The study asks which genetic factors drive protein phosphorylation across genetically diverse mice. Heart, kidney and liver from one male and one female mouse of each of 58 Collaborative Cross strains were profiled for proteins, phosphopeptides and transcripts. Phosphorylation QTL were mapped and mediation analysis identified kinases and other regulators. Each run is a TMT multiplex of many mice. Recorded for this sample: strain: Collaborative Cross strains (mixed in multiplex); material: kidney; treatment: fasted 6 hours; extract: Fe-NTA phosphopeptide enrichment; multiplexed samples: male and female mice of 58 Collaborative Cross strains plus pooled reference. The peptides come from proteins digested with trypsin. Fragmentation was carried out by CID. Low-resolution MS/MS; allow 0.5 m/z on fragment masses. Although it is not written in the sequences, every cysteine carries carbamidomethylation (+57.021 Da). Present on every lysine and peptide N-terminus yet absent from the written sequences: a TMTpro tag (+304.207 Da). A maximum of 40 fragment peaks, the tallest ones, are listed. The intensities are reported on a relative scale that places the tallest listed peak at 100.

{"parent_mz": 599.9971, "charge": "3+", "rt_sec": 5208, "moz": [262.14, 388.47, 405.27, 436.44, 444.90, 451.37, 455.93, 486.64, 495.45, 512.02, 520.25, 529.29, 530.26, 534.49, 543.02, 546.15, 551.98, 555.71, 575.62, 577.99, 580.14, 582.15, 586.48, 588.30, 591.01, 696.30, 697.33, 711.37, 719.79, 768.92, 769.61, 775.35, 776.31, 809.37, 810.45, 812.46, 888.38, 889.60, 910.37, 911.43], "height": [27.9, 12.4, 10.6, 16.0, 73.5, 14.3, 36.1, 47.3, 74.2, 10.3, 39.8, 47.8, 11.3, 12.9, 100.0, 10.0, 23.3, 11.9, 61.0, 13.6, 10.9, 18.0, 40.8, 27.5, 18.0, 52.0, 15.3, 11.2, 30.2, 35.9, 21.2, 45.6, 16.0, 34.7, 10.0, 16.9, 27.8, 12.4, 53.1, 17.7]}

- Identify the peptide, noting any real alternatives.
  VSIGNITLS(ph)PAVSR, 99%

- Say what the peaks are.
  m/z 262.14: y2+
m/z 405.27: y7++
m/z 455.93: y8++
m/z 495.45: b7++
m/z 520.25: y10-H3PO4++
m/z 529.29: y5+
m/z 530.26: y5+ 13C
m/z 543.02: b8-H2O++
m/z 551.98: b8++
m/z 586.48: b9-H3PO4++
m/z 696.30: y6+
m/z 697.33: y6+ 13C
m/z 711.37: y7-H3PO4+
m/z 719.79: b11++ or b12-H3PO4++
m/z 768.92: b12++
m/z 775.35: b5+
m/z 776.31: b5+ 13C
m/z 809.37: y7+
m/z 810.45: y7+ 13C
m/z 812.46: b13++ or y8-H3PO4+
m/z 910.37: y8+
m/z 911.43: y8+ 13C

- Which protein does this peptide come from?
  F-BAR domain only protein 2 (Fcho2, Q3UQN2), residues 379 to 392.

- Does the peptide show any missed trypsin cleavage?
  Count: 0.

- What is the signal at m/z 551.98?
  Ion b8++ is the peak at m/z 551.98: the first 8 residues (VSIGNITL), charge 2+.

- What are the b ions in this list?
  b5, b7, b8 and b12.